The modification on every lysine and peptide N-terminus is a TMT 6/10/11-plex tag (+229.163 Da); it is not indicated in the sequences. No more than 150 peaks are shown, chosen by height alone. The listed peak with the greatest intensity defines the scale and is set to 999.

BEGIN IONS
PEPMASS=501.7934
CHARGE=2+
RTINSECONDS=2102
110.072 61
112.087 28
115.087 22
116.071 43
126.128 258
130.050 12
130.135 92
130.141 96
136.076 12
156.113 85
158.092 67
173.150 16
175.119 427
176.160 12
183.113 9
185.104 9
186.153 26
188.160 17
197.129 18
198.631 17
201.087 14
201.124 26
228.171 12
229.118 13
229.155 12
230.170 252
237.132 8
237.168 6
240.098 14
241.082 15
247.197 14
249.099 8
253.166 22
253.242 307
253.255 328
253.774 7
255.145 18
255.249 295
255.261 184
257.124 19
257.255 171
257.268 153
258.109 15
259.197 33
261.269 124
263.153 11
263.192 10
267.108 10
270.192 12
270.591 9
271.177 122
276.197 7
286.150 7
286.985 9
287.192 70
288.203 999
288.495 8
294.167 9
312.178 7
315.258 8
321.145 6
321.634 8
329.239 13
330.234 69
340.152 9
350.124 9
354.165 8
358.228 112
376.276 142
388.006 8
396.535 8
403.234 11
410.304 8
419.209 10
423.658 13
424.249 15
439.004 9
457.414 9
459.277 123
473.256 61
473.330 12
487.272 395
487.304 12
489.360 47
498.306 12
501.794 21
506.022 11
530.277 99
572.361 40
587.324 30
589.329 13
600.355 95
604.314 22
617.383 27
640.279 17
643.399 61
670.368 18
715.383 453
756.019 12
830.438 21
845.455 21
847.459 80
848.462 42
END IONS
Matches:
1) GAEIDIR (confidence 95%)
Modified residues: only the fixed ones | Error: +1.4 ppm | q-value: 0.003 | Source protein: phosphoribosylformylglycinamidine synthase (KIW84_070666, A0A9D4VG90) | Neutral mass: 1001.572 Da
Peak annotations: y1 175.119, y2 288.203, y3 403.234, b1 287.192, b2 358.228, b3 487.272, b4 600.355, b5 715.383, y1-NH3 158.092, y2-H2O 270.192, y2-NH3 271.177, y4-H2O 498.306, a1 259.197, a2 330.234, a3 459.277, a4 572.361, parent 2+ 501.794, int AE 201.087, int ID-CO 201.124, int ID 229.118, immonium R-NH3 112.087, whole tag 230.170, tag reporter 126.128, tag reporter 130.135, tag reporter 130.141

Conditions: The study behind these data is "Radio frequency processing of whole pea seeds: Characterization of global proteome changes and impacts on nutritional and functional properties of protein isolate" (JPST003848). Sample source (organism): Lathyrus oleraceus subsp. oleraceus. Experimental condition: material: seed protein isolate. Proteolysis: trypsin. The peptides were measured on Q Exactive.